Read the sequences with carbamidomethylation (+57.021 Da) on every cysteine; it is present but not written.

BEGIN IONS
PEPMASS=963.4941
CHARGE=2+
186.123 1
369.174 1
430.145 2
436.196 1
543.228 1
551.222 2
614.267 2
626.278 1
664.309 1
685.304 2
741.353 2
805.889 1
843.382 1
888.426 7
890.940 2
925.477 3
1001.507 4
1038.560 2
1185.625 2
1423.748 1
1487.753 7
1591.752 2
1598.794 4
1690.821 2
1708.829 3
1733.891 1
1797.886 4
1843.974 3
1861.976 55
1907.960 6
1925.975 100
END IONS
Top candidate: unidentified
Precursor neutral mass: 1924.974 Da

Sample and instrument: Sample origin: Mus musculus. The sample: material: CD4+ effector T cells; extract: Strep-Tactin affinity purification of PD-1 complexes. Protease for the digest: trypsin. Acquired on Orbitrap Fusion Lumos. Where isotope peaks gave a fragment's charge, it was converted to its singly charged m/z.